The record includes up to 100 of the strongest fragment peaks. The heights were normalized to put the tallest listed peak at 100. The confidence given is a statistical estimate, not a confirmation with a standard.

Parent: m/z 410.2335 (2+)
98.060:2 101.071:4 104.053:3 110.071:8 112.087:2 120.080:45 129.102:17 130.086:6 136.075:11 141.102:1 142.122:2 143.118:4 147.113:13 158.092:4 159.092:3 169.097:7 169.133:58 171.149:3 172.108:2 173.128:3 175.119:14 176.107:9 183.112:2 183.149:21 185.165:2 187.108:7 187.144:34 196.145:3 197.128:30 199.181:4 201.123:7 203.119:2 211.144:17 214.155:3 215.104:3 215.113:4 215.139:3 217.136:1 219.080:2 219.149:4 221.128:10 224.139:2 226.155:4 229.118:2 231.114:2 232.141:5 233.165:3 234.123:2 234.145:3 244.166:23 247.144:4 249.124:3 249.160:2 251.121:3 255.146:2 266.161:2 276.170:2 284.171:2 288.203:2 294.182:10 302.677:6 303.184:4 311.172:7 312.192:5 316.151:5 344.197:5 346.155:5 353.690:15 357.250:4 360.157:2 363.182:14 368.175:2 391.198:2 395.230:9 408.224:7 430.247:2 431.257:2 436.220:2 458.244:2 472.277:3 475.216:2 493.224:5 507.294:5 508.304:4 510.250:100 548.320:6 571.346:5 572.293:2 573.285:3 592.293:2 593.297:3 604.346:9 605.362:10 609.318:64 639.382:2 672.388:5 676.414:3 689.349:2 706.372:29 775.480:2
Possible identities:
1) LPVFMGR (firm, 99%)
Modifications: none
Error: +6.3 ppm
Explained intensity: 55%
Bonds covered: 6 of 6
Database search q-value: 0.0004
Protein: Plasma protease C1 inhibitor (SERPING1, A0A6J2BVP3)
Position in protein: 464-470
Measured neutral mass: 818.452 Da
Order not shown by the fragments: none
What each peak is:
104.053 → immonium M
112.087 → immonium R-NH3
120.080 → immonium F
158.092 → y1-NH3+
169.133 → int. PV-CO
175.119 → y1+
183.149 → a2+
197.128 → int. PV
211.144 → b2+
215.113 → y2-NH3+
219.149 → int. VF-CO
232.141 → y2+
247.144 → int. VF
344.197 → int. PVF
346.155 → y3-NH3+
353.690 → y6++
363.182 → y3+
493.224 → y4-NH3+
510.250 → y4+
592.293 → y5-NH3+
609.318 → y5+
689.349 → y6-NH3+
706.372 → y6+

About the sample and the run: Sample origin: Zalophus californianus. Proteomics of cerebrospinal fluid from stranded California sea lions to find candidate biomarkers of domoic acid toxicosis. Animals were grouped as acute toxicosis (n=8), chronic toxicosis (n=19) or no toxicosis (n=13), with 40 post-mortem CSF samples analysed label-free. Experimental condition: material: cerebrospinal fluid; setting: stranded animals in rehabilitation, collected post-mortem. enzyme=trypsin. Instrument = Orbitrap Fusion Lumos.